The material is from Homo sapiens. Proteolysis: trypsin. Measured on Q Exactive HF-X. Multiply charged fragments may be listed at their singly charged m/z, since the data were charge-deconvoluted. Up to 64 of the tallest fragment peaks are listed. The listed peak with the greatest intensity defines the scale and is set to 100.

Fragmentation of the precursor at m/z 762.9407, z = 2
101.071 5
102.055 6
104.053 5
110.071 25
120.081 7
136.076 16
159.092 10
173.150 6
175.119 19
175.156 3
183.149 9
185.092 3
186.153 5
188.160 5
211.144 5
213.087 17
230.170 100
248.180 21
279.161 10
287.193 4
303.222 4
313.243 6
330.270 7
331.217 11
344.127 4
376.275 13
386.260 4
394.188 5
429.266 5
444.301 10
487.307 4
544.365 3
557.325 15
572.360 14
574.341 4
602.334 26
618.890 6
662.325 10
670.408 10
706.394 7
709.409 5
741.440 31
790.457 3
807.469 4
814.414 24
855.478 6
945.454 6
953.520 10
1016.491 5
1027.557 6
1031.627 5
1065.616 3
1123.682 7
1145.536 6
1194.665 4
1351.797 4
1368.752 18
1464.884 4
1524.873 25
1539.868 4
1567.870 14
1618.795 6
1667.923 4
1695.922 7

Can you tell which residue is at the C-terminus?
That is arginine (R).

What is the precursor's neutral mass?
A neutral mass of 1523.867 Da follows from (m/z − 1.00728) × 2.

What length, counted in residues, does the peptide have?
Residue count: 11.

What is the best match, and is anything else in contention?
[TMT6plex]-TLQPDAPLWVR, confident, 99%

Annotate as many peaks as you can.
y1	175.119
y5	670.408
y6	741.440
y8	953.520
y10	1194.665
b1	331.217
b2	444.301
b3	572.360
b6	855.478
b8	1065.616
a1	303.222
a3	544.365
prec	1524.873
immonium Q	101.071
immonium W	159.092
intact tag	230.170

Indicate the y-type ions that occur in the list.
y1, y5, y6, y8 and y10.